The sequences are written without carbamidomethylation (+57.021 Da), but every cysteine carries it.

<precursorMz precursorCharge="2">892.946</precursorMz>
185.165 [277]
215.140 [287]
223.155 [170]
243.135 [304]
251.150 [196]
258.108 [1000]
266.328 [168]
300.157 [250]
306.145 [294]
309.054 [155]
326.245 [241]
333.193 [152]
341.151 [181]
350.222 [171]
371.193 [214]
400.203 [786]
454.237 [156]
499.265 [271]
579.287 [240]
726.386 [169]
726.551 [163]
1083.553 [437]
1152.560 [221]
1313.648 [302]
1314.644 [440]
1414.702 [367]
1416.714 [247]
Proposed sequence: AGELTTEEIDNIVHIM (confidence 90%)
Chemical formula: C76H125N19O28S
Backbone bonds with an ion: 7 of 15
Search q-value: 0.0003
Termini: one end was not made by the enzyme
Order not shown by the fragments: A1-E3, T6-E7, E8-D10, N11-I12, H14-M16
Assignments: 400.203 (y3); 499.265 (y4); 726.386 (y6); 1083.553 (y9); 1313.648 (y11); 1414.702 (y12); 258.108 (b3); 371.193 (b4); 454.237 (b5-H2O); 215.140 (internal LT); 223.155 (internal HI-CO); 243.135 (internal EL); 251.150 (internal HI); 300.157 (internal GEL); 350.222 (internal IVH); 1314.644 (y11 13C)

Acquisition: Sample conditions: organism: Plasmodium falciparum; strain: NF54; extract: streptavidin pull-down of biotinylated proteins; method: nanoLC-MS/MS Orbitrap Exploris 480 DDA positive mode. Cleavage enzyme: trypsin. Fragmentation by HCD.